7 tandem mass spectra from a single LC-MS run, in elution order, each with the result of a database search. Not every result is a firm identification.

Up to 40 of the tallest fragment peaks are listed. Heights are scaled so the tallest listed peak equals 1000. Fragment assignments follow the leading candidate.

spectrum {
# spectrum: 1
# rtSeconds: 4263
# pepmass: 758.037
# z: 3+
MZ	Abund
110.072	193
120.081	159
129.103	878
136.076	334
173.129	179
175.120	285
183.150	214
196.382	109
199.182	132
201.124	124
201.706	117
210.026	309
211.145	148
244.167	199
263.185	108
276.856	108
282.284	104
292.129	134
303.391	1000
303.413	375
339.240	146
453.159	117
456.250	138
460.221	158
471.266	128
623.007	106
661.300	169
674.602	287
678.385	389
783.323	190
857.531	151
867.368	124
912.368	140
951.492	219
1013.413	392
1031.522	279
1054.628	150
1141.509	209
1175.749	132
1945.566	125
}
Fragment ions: 136.076 = immonium Y; 173.129 = a2; 175.120 = y1; 201.124 = b2; 339.240 = int(PLK); 783.323 = y6; 912.368 = y7; 1013.413 = y8; 1141.509 = y9
Rank 1: LSPLKEANNYKTEGNNC(+57.02)YR selected as M+1, 0.75 or LSPLKEAN(+0.98)NYKTEGNNC(+57.02)YR, 0.05 or LSPLKEANN(+0.98)YKTEGNNC(+57.02)YR, 0.05
The 1 Da shift has two readings: isotope or deamidation.
Taxon: Drosophila melanogaster

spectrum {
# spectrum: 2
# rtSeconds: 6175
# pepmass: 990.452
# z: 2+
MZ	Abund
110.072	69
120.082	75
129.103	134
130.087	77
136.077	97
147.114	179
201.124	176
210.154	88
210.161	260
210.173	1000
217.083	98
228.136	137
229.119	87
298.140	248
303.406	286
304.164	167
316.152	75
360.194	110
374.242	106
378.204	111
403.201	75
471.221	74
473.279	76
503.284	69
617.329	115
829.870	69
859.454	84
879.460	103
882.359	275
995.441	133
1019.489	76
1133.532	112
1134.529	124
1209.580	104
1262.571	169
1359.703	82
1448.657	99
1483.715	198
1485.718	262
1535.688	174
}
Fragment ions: 129.103 = y1-H2O; 130.087 = y1-NH3; 147.114 = y1; 217.083 = b2; 298.140 = b3-H2O; 316.152 = b3; 374.242 = y3; 471.221 = int(LNEN); 503.284 = y4; 617.329 = y5; 859.454 = y7; 1019.489 = y8; 1133.532 = y9; 1134.529 = y9 isotope; 1262.571 = y10; 1448.657 = y11; 1535.688 = y12
Rank 1: DTVQSWENC(+57.02)ELNENLK selected as M+1, 0.99
Calculated monoisotopic mass: 1977.8738 Da; Taxon: Drosophila melanogaster

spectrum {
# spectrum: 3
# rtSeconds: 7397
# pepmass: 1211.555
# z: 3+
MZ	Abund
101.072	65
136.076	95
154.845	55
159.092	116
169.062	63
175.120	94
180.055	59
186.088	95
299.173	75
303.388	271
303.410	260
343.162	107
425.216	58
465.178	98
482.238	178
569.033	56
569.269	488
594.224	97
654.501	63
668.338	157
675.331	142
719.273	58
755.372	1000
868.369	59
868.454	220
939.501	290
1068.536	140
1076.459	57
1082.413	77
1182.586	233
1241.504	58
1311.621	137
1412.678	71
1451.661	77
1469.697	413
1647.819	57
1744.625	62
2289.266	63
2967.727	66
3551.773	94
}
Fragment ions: 101.072 = immonium Q; 136.076 = immonium Y; 159.092 = immonium W; 175.120 = y1; 186.088 = int(GQ); 299.173 = int(QAV); 425.216 = y3; 465.178 = b3; 482.238 = y4; 569.269 = y5; 594.224 = b4; 668.338 = y6; 755.372 = y7; 868.454 = y8; 939.501 = y9; 1068.536 = y10; 1082.413 = b9; 1182.586 = y11; 1311.621 = y12; 1412.678 = y13; 1469.697 = y14
Rank 1: YDWETSDGQAAQAVGQLN(+0.98)DIGTENEAISVSGSYR, 0.40 or YDWETSDGQAAQAVGQLNDIGTENEAISVSGSYR selected as M+1, 0.20 or YDWETSDGQAAQ(+0.98)AVGQLNDIGTENEAISVSGSYR, 0.15 or YDWETSDGQAAQAVGQ(+0.98)LNDIGTENEAISVSGSYR, 0.10
The 1 Da shift has two readings: isotope or deamidation.

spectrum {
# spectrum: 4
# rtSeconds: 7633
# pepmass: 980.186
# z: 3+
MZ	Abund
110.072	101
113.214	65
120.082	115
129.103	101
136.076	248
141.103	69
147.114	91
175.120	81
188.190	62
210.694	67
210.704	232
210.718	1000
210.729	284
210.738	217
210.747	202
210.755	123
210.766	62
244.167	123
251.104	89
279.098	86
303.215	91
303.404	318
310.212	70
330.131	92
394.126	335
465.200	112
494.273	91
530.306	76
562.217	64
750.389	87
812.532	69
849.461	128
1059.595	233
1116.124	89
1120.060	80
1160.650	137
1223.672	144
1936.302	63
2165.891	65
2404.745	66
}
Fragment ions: 120.082 = immonium F; 129.103 = y1-H2O; 136.076 = immonium Y; 147.114 = y1; 251.104 = a2; 279.098 = b2; 303.215 = y2; 310.212 = int(PIV); 330.131 = int(DDV); 394.126 = b3; 530.306 = y9++; 750.389 = y6; 849.461 = y7; 1059.595 = y9; 1116.124 = y21++; 1160.650 = y10
Rank 1: YDDVDVSVAVSTDKGLITPIVFNADRK selected as M+1, 0.90
Calculated monoisotopic mass: 2936.5131 Da

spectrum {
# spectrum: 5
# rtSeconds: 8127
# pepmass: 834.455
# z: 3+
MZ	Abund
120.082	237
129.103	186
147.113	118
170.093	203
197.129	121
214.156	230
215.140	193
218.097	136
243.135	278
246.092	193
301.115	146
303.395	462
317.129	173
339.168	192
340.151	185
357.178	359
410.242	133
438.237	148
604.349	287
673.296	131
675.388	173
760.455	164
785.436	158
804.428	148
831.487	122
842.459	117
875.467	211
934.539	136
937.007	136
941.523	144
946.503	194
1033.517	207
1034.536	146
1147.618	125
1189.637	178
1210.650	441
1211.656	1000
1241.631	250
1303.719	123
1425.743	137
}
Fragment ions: 120.082 = immonium F; 129.103 = y1-H2O; 147.113 = y1; 301.115 = int(NEG); 438.237 = y9++; 604.349 = y6; 675.388 = y7; 785.436 = b7; 804.428 = y8; 842.459 = b8; 875.467 = y9; 941.523 = b9; 946.503 = y10; 1241.631 = b12
Rank 1: RLEVGMVGVNEGIISAAEAPFGGVK selected as M+1, 0.90
Calculated monoisotopic mass: 2499.3155 Da; Taxon: Drosophila melanogaster

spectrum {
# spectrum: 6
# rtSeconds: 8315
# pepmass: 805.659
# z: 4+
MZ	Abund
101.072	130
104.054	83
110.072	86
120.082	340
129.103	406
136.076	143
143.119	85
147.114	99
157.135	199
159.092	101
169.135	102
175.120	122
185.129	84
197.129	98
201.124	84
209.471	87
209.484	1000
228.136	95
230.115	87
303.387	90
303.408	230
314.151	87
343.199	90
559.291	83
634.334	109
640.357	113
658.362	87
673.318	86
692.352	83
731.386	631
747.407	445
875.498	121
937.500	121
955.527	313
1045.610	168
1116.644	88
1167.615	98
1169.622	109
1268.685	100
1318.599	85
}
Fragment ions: 101.072 = immonium Q; 120.082 = immonium F; 157.135 = a2; 175.120 = y1; 185.129 = b2; 228.136 = int(AVG); 230.115 = int(SAA); 559.291 = int(PSFLN); 634.334 = y5; 658.362 = int(PSFLNV); 673.318 = b8; 731.386 = y6; 1318.599 = y11
Rank 1: ALSDGSAAVGSTIPSFLNVIDTNEQPPTFNR selected as M+1, 0.55 or other, 0.45

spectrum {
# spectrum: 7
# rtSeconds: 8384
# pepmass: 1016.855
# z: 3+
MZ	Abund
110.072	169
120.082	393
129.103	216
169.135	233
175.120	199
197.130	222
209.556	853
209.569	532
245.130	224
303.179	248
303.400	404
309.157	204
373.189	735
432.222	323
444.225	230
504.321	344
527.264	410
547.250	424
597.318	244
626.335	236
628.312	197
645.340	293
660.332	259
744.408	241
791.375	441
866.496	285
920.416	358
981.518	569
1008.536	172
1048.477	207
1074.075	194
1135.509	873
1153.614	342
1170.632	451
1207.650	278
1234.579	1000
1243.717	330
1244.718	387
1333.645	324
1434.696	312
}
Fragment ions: 120.082 = immonium F; 175.120 = y1; 245.130 = int(PF); 303.179 = y2; 373.189 = int(PFQ); 432.222 = y3; 444.225 = int(PFQA); 547.250 = y4; 628.312 = b5-NH3; 645.340 = b5; 660.332 = y5; 744.408 = b6; 791.375 = y6; 920.416 = y7; 1048.477 = y8; 1135.509 = y9; 1153.614 = b10-NH3; 1170.632 = b10; 1234.579 = y10; 1333.645 = y11; 1434.696 = y12
Rank 1: QFLQQVANQLPFQATVVSQEMLDEQR selected as M+1, 0.98
Calculated monoisotopic mass: 3046.5182 Da; Taxon: Drosophila melanogaster

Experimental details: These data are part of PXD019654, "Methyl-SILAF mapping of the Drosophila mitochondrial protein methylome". Material from Drosophila melanogaster was analysed. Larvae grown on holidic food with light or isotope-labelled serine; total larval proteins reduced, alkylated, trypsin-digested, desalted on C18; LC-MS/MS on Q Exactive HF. Cleavage enzyme: trypsin. The spectra were recorded with HCD fragmentation.